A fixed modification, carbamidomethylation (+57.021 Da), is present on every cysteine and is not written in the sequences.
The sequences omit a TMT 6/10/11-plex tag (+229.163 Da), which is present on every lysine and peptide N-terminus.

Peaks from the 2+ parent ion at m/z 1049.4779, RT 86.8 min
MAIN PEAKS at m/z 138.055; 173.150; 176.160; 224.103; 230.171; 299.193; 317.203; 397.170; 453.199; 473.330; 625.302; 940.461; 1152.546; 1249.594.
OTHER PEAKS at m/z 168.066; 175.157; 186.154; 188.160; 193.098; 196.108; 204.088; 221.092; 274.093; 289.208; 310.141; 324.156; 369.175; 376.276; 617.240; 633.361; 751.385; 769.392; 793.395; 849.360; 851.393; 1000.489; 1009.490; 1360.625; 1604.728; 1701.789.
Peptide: S(ph)PPEEPPDFCCPK (secure)
Error: +2.8 ppm; Matched intensity: 59%; Bonds covered: 9 of 12; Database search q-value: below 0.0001; Protein match: NF-kappa-B essential modulator (Ikbkg, O88522); Species: Mus musculus; Neutral mass: 2096.941 Da; Residues whose order the peaks leave open: P3-E5, P7-D8
Peak identities:
- y(1), 376.276
- y(2), 473.330
- y(3), 633.361
- y(4), 793.395
- y(5), 940.461
- y(7), 1152.546
- y(8), 1249.594
- y(8) 2+, 625.302
- y(11), 1604.728
- y(12), 1701.789
- y(12) 2+, 851.393
- b(1), 397.170
- b(5), 849.360
- y(9)-H2O, 1360.625
- b(5)-H3PO4, 751.385
- a(1), 369.175
- p-H3PO4 2+, 1000.489
- internal-PPD, 310.141
- internal-PPE, 324.156
- internal-PPEE, 453.199
- internal-PPDFC, 617.240
- tag ion, 230.171

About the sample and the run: Sample organism: Mus musculus. Conditions of this sample: method: TMT labelled, phosphopeptide enrichment, LC-MS/MS. Digestion: trypsin. Ion dissociation was performed by HCD.